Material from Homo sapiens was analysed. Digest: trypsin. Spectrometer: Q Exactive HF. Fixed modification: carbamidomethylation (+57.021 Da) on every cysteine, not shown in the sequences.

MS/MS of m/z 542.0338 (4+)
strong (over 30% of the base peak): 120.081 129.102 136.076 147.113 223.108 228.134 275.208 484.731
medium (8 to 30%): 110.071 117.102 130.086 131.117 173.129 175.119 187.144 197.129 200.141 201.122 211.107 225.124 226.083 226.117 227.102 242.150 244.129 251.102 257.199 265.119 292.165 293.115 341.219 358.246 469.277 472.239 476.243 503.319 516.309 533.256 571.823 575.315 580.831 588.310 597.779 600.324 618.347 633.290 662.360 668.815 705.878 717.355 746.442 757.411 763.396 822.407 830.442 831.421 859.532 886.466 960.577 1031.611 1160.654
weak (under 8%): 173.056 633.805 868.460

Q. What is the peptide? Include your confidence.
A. VQLQNGDSYEATIKDIDKK
How sure: 99%

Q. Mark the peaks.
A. y1-H2O at 129.102, y1-NH3 at 130.086, imm Y at 136.076, y1 at 147.113, internal GD at 173.056, a2 at 200.141, b2-NH3 at 211.107, internal SY-CO at 223.108, b2 at 228.134, internal QL at 242.150, internal KD at 244.129, internal SY at 251.102, y2-H2O at 257.199, internal YE-CO at 265.119, y2 at 275.208, internal YE at 293.115, b3 at 341.219, b4 at 469.277, internal KDID at 472.239, y4 at 503.319, y9^2+ at 516.309, y10-H2O^2+ at 571.823, y10^2+ at 580.831, y5 at 618.347, y11^2+ at 662.360, y12^2+ at 705.878, y6 at 746.442, y13^2+ at 763.396, y7 at 859.532, y8 at 960.577, y9 at 1031.611, y10 at 1160.654

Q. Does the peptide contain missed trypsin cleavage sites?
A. 2 missed, following K14 and K18.

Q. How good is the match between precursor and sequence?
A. A theoretical m/z of 542.0326 puts the error at +2.3 ppm.